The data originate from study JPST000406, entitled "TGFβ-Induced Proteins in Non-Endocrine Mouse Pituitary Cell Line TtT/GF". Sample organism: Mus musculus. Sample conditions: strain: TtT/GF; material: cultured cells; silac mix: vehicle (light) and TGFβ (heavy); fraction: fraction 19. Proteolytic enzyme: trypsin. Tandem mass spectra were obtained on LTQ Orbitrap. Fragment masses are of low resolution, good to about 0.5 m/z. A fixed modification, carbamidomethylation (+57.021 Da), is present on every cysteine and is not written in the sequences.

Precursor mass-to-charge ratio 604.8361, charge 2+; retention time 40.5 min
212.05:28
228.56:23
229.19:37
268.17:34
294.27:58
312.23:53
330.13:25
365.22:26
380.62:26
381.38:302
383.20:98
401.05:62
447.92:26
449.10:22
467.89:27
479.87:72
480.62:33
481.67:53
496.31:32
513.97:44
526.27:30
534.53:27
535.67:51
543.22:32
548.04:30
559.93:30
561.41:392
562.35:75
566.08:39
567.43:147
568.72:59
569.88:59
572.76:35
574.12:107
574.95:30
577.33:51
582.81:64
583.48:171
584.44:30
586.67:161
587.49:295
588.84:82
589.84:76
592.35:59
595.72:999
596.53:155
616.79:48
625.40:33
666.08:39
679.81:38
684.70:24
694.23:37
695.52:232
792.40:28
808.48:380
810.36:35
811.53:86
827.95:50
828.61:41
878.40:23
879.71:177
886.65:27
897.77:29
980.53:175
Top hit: NNTALQSVSLR[+6.0201], 0.99
PTMs: a heavy SILAC label on R11 | Molecular formula: C43[13C]6H87N17O18 | Monoisotopic mass: 1207.6616 Da | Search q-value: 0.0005 | Neutral mass: 1207.658 Da
Peak identities: b2-NH3 (212.05), b2 (229.19), y2 (294.27), b3-H2O (312.23), b3 (330.13), y3 (381.38), b4-H2O (383.20), b5-H2O (496.31), y5 (567.43), precursor-H2O++ (595.72), b6-NH3 (625.40), y6 (695.52), y7 (808.48), b8-H2O (810.36), b8-NH3 (811.53), b8 (828.61), y8 (879.71), y9 (980.53)